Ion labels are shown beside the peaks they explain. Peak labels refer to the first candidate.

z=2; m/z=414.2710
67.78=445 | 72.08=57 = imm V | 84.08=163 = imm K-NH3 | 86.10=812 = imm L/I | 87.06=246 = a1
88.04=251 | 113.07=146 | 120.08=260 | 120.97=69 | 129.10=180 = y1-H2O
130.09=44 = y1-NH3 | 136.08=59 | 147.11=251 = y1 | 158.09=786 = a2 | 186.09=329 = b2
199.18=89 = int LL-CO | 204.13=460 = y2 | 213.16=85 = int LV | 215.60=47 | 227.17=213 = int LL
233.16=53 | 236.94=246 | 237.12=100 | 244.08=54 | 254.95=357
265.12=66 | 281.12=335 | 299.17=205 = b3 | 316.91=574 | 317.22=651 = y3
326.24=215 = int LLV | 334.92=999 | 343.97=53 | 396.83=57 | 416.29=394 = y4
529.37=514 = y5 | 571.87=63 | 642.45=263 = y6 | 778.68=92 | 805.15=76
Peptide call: NALLVIGK - high, 99%
Modified residues: none | Chemical formula: C38H70N10O10 | Backbone bonds with an ion: 6 of 7 | Precursor neutral mass: 826.527 Da | Order not fixed by the main ion series: N1-A2

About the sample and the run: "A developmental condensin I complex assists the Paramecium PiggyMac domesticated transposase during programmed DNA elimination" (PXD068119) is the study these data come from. Organism of origin: Paramecium tetraurelia. The sample was digested using trypsin. The instrument was timsTOF Pro 2.